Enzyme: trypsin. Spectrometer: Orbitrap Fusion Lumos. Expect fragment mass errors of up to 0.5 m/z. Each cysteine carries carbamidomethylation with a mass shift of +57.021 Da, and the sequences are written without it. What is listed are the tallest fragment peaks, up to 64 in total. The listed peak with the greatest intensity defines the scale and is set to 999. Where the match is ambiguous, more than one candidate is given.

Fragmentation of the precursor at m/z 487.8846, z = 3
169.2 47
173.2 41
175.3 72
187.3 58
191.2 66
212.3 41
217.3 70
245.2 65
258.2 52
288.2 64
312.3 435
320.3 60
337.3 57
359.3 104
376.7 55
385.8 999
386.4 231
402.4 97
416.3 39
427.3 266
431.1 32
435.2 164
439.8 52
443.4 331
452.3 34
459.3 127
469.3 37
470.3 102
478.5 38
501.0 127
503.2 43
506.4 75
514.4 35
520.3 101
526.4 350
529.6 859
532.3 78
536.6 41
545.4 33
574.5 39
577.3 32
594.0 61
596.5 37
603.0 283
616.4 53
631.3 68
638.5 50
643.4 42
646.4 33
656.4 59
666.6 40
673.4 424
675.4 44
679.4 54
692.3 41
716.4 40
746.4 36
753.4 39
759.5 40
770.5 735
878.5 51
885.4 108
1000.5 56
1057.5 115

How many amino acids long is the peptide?
13 residues.

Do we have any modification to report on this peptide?
No.

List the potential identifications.
EGAFGDDPFVDHR
Estimated confidence: 99%

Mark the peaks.
| m/z | ion |
|---|---|
| 169.2 | b2-H2O |
| 175.3 | y1 |
| 187.3 | b2 |
| 258.2 | b3 |
| 312.3 | y2 |
| 385.8 | y6²⁺ |
| 402.4 | y10³⁺ |
| 427.3 | y3 |
| 443.4 | y7²⁺ |
| 501.0 | y8²⁺ |
| 520.3 | y9-H2O²⁺ |
| 526.4 | y4 |
| 529.6 | y9²⁺ |
| 577.3 | b6 |
| 603.0 | y10²⁺ |
| 638.5 | y11²⁺ |
| 656.4 | y5-NH3 |
| 673.4 | y5 |
| 692.3 | b7 |
| 753.4 | y6-NH3 |
| 770.5 | y6 |
| 885.4 | y7 |
| 1000.5 | y8 |
| 1057.5 | y9 |

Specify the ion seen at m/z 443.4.
The ion at m/z 443.4 is y7²⁺, corresponding to the last 7 residues (DPFVDHR), charge 2+.

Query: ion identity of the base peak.
The peak at m/z 385.8 is assigned to y6²⁺, which represents the last 6 residues (PFVDHR), charge 2+.

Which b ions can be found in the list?
b2, b3, b6 and b7.